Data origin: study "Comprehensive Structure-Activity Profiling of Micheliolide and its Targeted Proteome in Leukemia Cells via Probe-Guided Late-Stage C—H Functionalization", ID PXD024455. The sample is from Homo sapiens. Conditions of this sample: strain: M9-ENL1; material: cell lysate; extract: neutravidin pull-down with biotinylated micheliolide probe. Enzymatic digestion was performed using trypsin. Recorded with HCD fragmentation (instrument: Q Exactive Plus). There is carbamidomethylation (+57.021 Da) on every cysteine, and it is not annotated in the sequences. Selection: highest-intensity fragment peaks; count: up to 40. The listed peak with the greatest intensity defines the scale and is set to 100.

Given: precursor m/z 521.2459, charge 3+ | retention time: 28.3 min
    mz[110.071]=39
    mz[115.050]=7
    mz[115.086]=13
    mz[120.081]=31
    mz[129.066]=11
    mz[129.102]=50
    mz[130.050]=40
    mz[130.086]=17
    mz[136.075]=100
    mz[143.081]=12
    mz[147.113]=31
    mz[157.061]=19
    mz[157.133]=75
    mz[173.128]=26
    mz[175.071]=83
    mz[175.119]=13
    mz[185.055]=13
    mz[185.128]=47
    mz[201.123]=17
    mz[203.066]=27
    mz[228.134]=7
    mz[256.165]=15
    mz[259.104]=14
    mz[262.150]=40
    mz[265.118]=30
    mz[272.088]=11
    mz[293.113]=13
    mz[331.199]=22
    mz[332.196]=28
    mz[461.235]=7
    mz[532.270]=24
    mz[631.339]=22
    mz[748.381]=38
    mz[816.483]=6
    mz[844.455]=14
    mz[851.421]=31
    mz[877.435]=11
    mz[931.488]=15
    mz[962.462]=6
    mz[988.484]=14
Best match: DSSGNLHGYVAEGGAK [99%]
Error: -0.6 ppm; Bond coverage: 8 of 15; Protein match: Aldehyde dehydrogenase family 16 member A1 (ALDH16A1, Q8IZ83); Protein positions: 549-564; Species: Homo sapiens; Neutral mass: 1560.716 Da
Identified fragments: 110.071 H immonium, 115.050 internal GG, 129.066 internal GA, 129.102 y1-H2O+, 130.086 y1-NH3+, 136.075 Y immonium, 147.113 y1+, 175.071 a2+, 185.055 b2-H2O+, 201.123 y2-NH3+, 203.066 b2+, 228.134 internal NL, 259.104 internal SGN, 272.088 b3-H2O+, 332.196 y4+, 461.235 y5+, 532.270 y6+, 631.339 y7+, 851.421 y9+, 988.484 y10+